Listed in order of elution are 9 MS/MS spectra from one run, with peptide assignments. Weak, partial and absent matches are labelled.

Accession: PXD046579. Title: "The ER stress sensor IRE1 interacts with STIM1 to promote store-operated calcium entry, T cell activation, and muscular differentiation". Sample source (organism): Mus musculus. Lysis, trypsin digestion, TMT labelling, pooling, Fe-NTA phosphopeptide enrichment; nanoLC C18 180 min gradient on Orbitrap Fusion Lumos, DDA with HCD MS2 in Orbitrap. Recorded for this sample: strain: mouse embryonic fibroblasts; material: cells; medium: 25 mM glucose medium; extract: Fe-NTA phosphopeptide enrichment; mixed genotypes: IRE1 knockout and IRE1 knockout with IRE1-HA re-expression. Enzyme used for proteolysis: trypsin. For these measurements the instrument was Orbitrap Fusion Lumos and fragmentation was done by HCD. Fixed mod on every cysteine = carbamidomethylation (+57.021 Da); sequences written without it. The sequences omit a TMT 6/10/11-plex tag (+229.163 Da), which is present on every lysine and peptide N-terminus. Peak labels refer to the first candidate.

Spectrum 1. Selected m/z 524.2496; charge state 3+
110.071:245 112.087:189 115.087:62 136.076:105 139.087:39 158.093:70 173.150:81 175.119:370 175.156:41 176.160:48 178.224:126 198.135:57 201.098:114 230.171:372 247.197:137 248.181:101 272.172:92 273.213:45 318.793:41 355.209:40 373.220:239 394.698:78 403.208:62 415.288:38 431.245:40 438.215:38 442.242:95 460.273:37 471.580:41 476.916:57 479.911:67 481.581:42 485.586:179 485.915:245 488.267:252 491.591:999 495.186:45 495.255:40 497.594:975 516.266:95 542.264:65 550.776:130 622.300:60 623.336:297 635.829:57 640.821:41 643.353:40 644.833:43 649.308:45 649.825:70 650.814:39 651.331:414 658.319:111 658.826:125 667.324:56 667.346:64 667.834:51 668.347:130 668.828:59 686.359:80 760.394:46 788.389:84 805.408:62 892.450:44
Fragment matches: 491.59 -> prec-H3PO4+++, 651.33 -> b5, 230.17 -> whole tag, 175.12 -> y1, 623.34 -> a5, 488.27 -> b4, 110.07 -> imm(H), 373.22 -> y3, 112.09 -> imm(R-NH3), 550.78 -> b9-H3PO4++, 136.08 -> imm(Y), 442.24 -> y4-H3PO4, 516.27 -> b8++, 788.39 -> b6, 394.70 -> b6++, 158.09 -> y1-NH3, 649.83 -> b11-H3PO4++, 760.39 -> a6, 355.21 -> y3-H2O, 431.25 -> b3, 438.22 -> b7++, 460.27 -> a4
Peptide call: GGSGYHSRS(ph)PTR (0.99)

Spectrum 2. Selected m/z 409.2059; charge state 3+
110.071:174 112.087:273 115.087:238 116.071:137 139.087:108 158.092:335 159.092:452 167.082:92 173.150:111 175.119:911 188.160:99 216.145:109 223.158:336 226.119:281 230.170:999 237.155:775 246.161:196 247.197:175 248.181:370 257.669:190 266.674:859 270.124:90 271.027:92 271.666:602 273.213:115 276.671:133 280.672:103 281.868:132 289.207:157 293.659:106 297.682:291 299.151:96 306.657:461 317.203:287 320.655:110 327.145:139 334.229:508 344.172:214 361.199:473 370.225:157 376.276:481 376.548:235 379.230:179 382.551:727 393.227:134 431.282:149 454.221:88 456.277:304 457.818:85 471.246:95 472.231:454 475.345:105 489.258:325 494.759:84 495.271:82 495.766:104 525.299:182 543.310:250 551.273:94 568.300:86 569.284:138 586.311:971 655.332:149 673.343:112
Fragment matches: 230.17 -> whole tag, 586.31 -> y4, 175.12 -> y1, 237.16 -> b2++, 271.67 -> b3-H3PO4++, 361.20 -> y2, 472.23 -> y3-NH3, 159.09 -> imm(W), 158.09 -> y1-NH3, 489.26 -> y3, 456.28 -> b2-NH3, 317.20 -> b1, 226.12 -> internal-PQ, 112.09 -> imm(R-NH3), 376.55 -> prec-H3PO4+++, 344.17 -> y2-NH3, 289.21 -> a1, 655.33 -> y5-H3PO4, 569.28 -> y4-NH3, 320.66 -> b3++, 293.66 -> y4++, 471.25 -> y3-H2O, 568.30 -> y4-H2O
Peptide call: SRS(ph)PQWR (0.99)

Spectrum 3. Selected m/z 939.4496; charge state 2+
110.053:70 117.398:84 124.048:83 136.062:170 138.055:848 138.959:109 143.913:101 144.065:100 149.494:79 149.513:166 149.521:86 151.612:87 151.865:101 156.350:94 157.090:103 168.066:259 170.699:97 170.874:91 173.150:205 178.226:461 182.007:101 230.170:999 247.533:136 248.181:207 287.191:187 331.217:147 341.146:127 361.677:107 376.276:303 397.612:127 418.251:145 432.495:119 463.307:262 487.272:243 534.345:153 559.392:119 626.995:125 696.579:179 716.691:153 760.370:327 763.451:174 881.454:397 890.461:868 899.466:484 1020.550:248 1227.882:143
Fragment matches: 230.17 -> whole tag, 890.46 -> prec-H3PO4++, 760.37 -> b6-H3PO4, 376.28 -> y1, 463.31 -> y2, 1020.55 -> y7, 487.27 -> b3-H3PO4, 763.45 -> y5, 534.35 -> y3, 331.22 -> b1, 418.25 -> b2
Peptide call: TSS(ph)ASDQETQASK (0.60); else TSSAS(ph)DQETQASK (0.35)
Too few site-determining ions to place the modification firmly.

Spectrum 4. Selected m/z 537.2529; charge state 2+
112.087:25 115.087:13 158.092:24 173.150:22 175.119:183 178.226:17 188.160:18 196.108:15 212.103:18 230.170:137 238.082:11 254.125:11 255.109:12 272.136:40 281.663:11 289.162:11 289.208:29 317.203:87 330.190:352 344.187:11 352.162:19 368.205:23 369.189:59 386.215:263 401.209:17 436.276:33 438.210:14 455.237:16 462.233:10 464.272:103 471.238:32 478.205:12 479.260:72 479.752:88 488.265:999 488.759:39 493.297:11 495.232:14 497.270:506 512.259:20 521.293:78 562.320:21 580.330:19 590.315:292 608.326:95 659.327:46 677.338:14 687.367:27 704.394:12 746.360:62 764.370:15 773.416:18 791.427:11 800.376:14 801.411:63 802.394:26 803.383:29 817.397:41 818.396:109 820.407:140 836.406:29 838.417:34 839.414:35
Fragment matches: 488.27 -> prec-H3PO4++, 590.32 -> b4-H3PO4, 386.22 -> y3, 175.12 -> y1, 230.17 -> whole tag, 464.27 -> b2, 317.20 -> b1, 521.29 -> b3, 801.41 -> b6-H3PO4, 369.19 -> y3-NH3, 659.33 -> y6-H3PO4, 272.14 -> y2-NH3, 436.28 -> a2, 289.21 -> a1, 687.37 -> b5-H3PO4, 112.09 -> imm(R-NH3), 158.09 -> y1-NH3, 368.21 -> y3-H2O, 512.26 -> y5-H3PO4, 212.10 -> internal-PN, 455.24 -> y4-H3PO4, 493.30 -> a3, 289.16 -> y2
Peptide call: SFGS(ph)PNR (0.99)

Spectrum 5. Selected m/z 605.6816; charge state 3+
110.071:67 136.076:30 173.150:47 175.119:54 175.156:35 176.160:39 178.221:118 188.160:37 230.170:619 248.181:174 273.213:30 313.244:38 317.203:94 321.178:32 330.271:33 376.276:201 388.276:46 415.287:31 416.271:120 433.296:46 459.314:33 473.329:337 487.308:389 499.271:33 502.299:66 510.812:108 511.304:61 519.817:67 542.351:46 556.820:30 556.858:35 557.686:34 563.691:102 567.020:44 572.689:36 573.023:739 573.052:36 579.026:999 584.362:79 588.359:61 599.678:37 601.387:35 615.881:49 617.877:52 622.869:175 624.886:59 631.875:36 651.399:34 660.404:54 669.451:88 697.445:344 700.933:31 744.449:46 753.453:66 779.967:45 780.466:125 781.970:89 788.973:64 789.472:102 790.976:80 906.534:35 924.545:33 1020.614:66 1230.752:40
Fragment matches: 573.02 -> prec-H3PO4+++, 230.17 -> whole tag, 487.31 -> b3, 697.45 -> b5, 473.33 -> y2, 376.28 -> y1, 622.87 -> b10-H3PO4++, 416.27 -> b2, 510.81 -> y7-H3PO4++, 317.20 -> b1, 669.45 -> a5, 584.36 -> b4, 1020.61 -> y7-H3PO4, 588.36 -> b9++, 615.88 -> y9-H3PO4++, 542.35 -> y3-H3PO4, 388.28 -> a2, 1230.75 -> y9-H3PO4, 599.68 -> prec-H2O+++, 651.40 -> y10-H3PO4++, 459.31 -> a3, 700.93 -> y11-H3PO4++
Peptide call: SVAPLPPQRS(ph)PK (0.99)

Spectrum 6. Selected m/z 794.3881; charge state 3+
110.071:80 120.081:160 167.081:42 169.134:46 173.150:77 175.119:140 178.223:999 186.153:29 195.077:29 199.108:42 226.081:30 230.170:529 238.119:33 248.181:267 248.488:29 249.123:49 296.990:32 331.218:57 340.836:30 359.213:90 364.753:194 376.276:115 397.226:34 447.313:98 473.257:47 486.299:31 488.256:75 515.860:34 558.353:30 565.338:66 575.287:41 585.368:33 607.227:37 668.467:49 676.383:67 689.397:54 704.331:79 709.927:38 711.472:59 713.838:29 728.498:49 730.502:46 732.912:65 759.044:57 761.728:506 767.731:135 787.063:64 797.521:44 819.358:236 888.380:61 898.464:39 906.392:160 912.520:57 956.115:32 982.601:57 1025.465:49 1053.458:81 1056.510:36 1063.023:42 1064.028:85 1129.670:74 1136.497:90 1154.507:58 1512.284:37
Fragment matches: 230.17 -> whole tag, 761.73 -> prec-H3PO4+++, 819.36 -> b5, 364.75 -> y4++, 906.39 -> b6, 120.08 -> imm(F), 175.12 -> y1, 359.21 -> b1, 1136.50 -> b8-H2O, 1053.46 -> b7, 704.33 -> b4, 488.26 -> b2, 1129.67 -> y8-H3PO4, 565.34 -> y8-H3PO4++, 732.91 -> y11-H3PO4++, 888.38 -> b6-H2O, 711.47 -> y4-NH3, 1154.51 -> b8, 331.22 -> a1, 982.60 -> y7-H3PO4, 689.40 -> y10-H3PO4++, 249.12 -> internal-FT, 1025.47 -> a7, 728.50 -> y4, 797.52 -> y5-H3PO4, 575.29 -> b3, 898.46 -> y14-H3PO4++
Peptide call: EESEDSFTFGQS(ph)PVKR (0.99)

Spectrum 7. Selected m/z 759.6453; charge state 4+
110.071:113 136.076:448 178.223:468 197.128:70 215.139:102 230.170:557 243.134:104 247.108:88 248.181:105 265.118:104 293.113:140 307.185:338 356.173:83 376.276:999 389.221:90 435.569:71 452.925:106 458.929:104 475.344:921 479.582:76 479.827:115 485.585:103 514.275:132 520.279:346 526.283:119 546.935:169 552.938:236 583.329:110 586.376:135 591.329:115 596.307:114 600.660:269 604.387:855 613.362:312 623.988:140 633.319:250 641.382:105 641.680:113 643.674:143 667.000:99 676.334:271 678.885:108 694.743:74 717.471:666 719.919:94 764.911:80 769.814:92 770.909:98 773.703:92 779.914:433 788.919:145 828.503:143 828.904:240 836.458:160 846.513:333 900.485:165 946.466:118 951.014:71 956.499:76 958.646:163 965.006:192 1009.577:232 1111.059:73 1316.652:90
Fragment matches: 376.28 -> y1, 475.34 -> y2, 604.39 -> y3, 717.47 -> y4, 230.17 -> whole tag, 136.08 -> imm(Y), 779.91 -> b11-H3PO4++, 307.19 -> b4-H3PO4++, 846.51 -> y5, 613.36 -> b4-H3PO4, 676.33 -> b14+++, 633.32 -> b13+++, 828.90 -> b11++, 552.94 -> b11+++, 1009.58 -> y6, 965.01 -> b14-H3PO4++, 900.49 -> b13-H3PO4++, 836.46 -> b12-H3PO4++, 828.50 -> y5-H2O, 293.11 -> internal-EY, 586.38 -> y3-H2O, 583.33 -> b6++, 678.89 -> b9-H3PO4++, 243.13 -> internal-EL, 265.12 -> internal-EY-CO, 485.59 -> b9+++, 215.14 -> internal-EL-CO, 773.70 -> b16+++, 389.22 -> b6+++, 356.17 -> b4++, 1111.06 -> b16-H3PO4++
Peptide call: ARSS(ph)PKSSDSDLQEYELEVK (0.80); else ARS(ph)SPKSSDSDLQEYELEVK (0.20)
Too few site-determining ions to place the modification firmly.

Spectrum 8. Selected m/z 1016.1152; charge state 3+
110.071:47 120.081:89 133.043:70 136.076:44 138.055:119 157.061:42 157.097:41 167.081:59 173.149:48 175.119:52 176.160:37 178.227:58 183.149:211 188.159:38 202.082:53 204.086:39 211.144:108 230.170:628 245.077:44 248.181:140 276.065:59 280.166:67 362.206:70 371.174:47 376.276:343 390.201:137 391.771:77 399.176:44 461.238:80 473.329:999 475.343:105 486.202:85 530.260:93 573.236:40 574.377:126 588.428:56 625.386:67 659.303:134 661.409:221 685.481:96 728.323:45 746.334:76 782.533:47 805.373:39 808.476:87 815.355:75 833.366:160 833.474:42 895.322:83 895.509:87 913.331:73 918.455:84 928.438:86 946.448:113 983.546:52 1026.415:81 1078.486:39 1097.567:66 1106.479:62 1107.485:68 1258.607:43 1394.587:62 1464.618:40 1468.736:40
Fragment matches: 473.33 -> y2, 230.17 -> whole tag, 376.28 -> y1, 661.41 -> y4, 183.15 -> internal-PL-CO, 833.37 -> b6-H3PO4, 390.20 -> b1, 659.30 -> b4-H3PO4, 574.38 -> y3, 946.45 -> b7-H3PO4, 211.14 -> internal-PL, 530.26 -> b3-H3PO4, 120.08 -> imm(F), 808.48 -> y5, 895.51 -> y6, 486.20 -> internal-PLCD, 1026.42 -> b7-H2O, 461.24 -> b2, 746.33 -> b5-H3PO4, 913.33 -> b6-H2O, 362.21 -> a1, 133.04 -> imm(C(cam)), 1107.49 -> b8-H3PO4 iso1, 1097.57 -> y8, 1106.48 -> b8-H3PO4, 1394.59 -> b11-H3PO4, 276.07 -> internal-CD, 202.08 -> internal-SN, 371.17 -> internal-PLC, 573.24 -> internal-PLCDS
Peptide call: CAS(ph)ESSICSSNSPLCDSSFSTPK (0.90); else CASES(ph)SICSSNSPLCDSSFSTPK (0.05)
Too few site-determining ions to place the modification firmly.

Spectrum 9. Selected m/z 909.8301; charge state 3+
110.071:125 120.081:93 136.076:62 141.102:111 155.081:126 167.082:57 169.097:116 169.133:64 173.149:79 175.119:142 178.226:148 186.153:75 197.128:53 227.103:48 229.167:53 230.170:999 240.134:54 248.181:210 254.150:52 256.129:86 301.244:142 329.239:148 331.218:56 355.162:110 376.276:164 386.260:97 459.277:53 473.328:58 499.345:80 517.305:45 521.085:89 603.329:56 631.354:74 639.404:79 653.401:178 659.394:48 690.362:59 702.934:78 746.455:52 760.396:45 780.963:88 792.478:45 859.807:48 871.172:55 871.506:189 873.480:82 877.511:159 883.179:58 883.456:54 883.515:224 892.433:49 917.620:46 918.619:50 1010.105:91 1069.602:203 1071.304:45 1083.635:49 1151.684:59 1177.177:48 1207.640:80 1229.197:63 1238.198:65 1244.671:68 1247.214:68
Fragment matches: 230.17 -> whole tag, 1069.60 -> y9, 653.40 -> b8++, 329.24 -> b1, 175.12 -> y1, 301.24 -> a1, 386.26 -> b2, 120.08 -> imm(F), 780.96 -> b11-H3PO4++, 873.48 -> y7, 499.35 -> b3, 702.93 -> b9++, 631.35 -> y5, 746.46 -> b10++, 760.40 -> y6
Peptide call: VGLFSSQKVSS(ph)PVLETVQQR (0.95)